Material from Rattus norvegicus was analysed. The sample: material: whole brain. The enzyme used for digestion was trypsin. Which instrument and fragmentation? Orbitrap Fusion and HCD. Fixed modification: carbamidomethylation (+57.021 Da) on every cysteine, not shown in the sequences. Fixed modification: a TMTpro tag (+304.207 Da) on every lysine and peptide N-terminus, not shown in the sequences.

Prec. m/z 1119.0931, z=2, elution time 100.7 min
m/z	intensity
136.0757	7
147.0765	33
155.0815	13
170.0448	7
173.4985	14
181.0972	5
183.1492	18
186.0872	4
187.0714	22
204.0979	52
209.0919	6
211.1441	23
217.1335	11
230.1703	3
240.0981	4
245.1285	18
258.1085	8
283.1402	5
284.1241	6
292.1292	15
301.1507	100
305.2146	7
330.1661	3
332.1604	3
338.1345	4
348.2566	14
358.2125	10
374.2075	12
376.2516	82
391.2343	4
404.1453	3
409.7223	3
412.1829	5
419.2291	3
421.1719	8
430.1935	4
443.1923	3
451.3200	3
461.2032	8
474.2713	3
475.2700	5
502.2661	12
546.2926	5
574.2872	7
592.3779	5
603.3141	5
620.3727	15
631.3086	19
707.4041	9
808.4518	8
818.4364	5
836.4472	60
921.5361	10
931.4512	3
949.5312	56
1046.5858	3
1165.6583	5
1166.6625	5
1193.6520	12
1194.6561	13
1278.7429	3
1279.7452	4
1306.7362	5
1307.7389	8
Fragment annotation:
y1 +Q 147.0765
y2 +G 204.0979
y3 +P 301.1507
y4 +E 430.1935
y8 931.4512
b1 +A 376.2516
b3 +PF 620.3727
b4 +S 707.4041
b5 +E 836.4472
b6 +L 949.5312
b7 +P 1046.5858
b8 +F 1193.6520
b9 +L 1306.7362
y2-H2O 186.0872
y2-NH3 187.0714
y3-H2O 283.1402
y3-NH3 284.1241
y4-H2O 412.1829
b5-H2O 818.4364
a1 348.2566
a3 592.3779
a5 808.4518
a6 921.5361
a8 1165.6583
a9 1278.7429
internal PG 155.0815
internal LP-CO 183.1492
internal LP 211.1441
internal PF-CO 217.1335
internal QE-H2O 240.0981
internal PF 245.1285
internal QE 258.1085
internal YQ 292.1292
internal SEL 330.1661
internal PFS 332.1604
internal LPF 358.2125
internal PLY 374.2075
internal YQE 421.1719
internal PFSE 461.2032
internal PLYQ 502.2661
internal PFSEL 574.2872
internal PLYQE 631.3086
imm. Y 136.0757
whole tag 305.2146
a8 isotope 1166.6625
b8 isotope 1194.6561
a9 isotope 1279.7452
b9 isotope 1307.7389
Top hit: APFSELPFLPLYQEPGQ
Confidence: high, 99%
Mods: only the fixed ones
Mass error: -1.1 ppm
Backbone bonds with an ion: 12 of 16
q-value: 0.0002
Source protein: Nuclear receptor interacting protein 2 (Nrip2, A0A8I6APM8)
Position in protein: 213-229
Stretches of unproven order: P2-F3, P10-Q13